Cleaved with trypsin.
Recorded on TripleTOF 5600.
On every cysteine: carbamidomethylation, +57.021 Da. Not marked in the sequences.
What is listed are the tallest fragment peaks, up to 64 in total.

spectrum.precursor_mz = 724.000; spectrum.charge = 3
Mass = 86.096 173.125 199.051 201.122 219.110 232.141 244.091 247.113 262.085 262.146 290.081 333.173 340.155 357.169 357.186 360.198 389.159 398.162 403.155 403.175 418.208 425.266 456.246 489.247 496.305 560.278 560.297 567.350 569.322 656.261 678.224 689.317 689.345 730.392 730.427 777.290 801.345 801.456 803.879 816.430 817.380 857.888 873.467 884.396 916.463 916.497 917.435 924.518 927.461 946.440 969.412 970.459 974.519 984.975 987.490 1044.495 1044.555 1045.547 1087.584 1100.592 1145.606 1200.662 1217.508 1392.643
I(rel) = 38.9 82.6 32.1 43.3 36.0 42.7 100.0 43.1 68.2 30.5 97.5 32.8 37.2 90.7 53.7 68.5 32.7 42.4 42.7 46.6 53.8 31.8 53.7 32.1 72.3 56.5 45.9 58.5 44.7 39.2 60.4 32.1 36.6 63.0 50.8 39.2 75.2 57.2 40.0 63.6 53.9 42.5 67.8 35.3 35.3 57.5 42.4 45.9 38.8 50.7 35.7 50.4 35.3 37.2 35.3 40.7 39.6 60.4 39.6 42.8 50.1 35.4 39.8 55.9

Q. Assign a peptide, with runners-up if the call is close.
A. DQLVIPDGQEEEQEAAGEGR [99%]

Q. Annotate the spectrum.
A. {"244.091": "b2", "801.345": "y15^2+", "560.278": "y6", "817.380": "y8", "418.208": "y4", "456.246": "b4", "946.440": "y9", "569.322": "b5", "232.141": "y2", "857.888": "y16^2+", "86.096": "immonium L/I", "340.155": "b3-17", "489.247": "y5", "689.317": "y7"}

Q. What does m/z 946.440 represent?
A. The ion at m/z 946.440 is y9, corresponding to the last 9 residues (EQEAAGEGR), charge 1+.